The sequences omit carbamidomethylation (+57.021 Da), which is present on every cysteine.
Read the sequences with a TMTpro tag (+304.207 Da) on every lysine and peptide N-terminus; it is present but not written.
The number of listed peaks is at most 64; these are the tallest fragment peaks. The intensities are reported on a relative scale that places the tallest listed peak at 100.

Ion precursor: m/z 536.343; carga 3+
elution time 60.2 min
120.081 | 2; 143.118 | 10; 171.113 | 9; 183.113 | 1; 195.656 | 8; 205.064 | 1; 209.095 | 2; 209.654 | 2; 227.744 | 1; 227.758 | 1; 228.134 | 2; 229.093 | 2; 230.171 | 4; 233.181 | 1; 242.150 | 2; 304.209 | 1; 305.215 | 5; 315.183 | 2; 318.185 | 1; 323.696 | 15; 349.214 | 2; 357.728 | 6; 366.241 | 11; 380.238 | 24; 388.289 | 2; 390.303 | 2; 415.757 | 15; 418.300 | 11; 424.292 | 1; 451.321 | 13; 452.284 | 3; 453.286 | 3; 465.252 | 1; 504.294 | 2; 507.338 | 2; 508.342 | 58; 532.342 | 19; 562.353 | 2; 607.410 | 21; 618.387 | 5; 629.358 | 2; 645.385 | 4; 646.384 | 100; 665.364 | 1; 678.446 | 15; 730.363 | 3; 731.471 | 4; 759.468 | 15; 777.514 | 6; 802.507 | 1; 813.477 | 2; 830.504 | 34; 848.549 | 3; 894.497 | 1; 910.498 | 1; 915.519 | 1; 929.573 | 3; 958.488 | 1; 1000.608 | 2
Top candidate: INNIAVAVGK (very high)
Theoretical neutral mass: 1606.0063 Da
Share of listed intensity explained: 73%
Backbone bonds with an ion: 9 of 9
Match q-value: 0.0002
Source protein: Integral membrane protein GPR180 (GPR180, Q86V85)
Organism: Homo sapiens
Precursor neutral mass: 1606.007 Da
Annotation: 646.38 b3, 508.34 y2, 830.50 b5, 607.41 y3, 532.34 b2, 759.47 b4, 678.45 y4, 451.32 y1, 418.30 b1, 143.12 int(AV-CO), 171.11 int(AV), 777.51 y5, 618.39 a3, 305.22 intact tag, 731.47 a4, 848.55 y6, 929.57 b6, 242.15 int(AVA), 1000.61 b7, 229.09 int(NN), 813.48 b5-NH3, 390.30 a1, 228.13 int(NI), 629.36 b3-NH3, 802.51 a5, 304.21 y3++

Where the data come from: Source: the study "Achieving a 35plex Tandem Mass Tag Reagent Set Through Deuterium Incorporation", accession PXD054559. This one is from Homo sapiens. Sample details: material: cells. The proteins had been digested by trypsin. These are HCD spectra.